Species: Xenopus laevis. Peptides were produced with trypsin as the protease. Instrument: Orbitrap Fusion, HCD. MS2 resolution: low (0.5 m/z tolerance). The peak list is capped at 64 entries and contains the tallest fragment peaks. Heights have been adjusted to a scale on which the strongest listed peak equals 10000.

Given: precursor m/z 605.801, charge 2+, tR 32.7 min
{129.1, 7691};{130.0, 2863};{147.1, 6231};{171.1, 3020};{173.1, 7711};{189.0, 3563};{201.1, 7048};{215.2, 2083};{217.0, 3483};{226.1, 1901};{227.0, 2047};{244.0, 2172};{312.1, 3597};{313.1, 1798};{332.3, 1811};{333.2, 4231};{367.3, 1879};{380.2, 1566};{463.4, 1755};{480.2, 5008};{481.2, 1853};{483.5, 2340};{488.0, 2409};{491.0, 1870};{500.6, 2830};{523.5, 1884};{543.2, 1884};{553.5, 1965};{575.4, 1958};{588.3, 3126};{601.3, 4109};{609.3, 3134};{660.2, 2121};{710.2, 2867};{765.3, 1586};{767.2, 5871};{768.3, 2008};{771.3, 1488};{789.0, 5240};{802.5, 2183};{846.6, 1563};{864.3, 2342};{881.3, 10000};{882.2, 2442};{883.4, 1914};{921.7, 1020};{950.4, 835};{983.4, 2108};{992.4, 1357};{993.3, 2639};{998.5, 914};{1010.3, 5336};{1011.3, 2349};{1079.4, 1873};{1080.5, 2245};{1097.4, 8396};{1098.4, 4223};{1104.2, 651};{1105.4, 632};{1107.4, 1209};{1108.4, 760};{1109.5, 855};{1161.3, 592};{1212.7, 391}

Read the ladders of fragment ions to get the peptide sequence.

The precursor at m/z 605.801, charge 2+, has a neutral mass of 1209.587 Da.

We read the y series from the C-terminus, starting from water plus a proton (19.018):
y1 147.1: +128.1 = K/Q
y? 333.2: +186.1 = possibly W, or A + D, or E + G, or S + V (order not shown)
y? 480.2: +147.0 = F
y? 609.3: +129.1 = E
y? 710.2: +100.9 = T
y? 767.2: +57.0 = G
y? 881.3: +114.1 = N
y? 1010.3: +129.0 = E
y? 1097.4: +87.1 = S
Interval from the last y ion to the full peptide (MH+): 113.2 = L/I

The steps fix LSENGTEF[186.1](K/Q), where a mass stands for residues that they leave open. L is written for L/I.

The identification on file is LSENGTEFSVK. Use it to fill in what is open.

The gap of 186.1 is SV, calculated 186.100.
Its calculated mass is 1209.588 Da, and the precursor gives 1209.587.

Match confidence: 99%
Matched peaks:
mz,ion
129.1,y1-H2O+
147.1,y1+
173.1,a2+
201.1,b2+
312.1,b3-H2O+
333.2,y3+
480.2,y4+
481.2,y4+ 13C
609.3,y5+
710.2,y6+
767.2,y7+
768.3,y7+ 13C
881.3,y8+
882.2,y8+ 13C
992.4,y9-H2O+
993.3,y9-NH3+
1010.3,y9+
1011.3,y9+ 13C
1079.4,y10-H2O+
1097.4,y10+
1098.4,y10+ 13C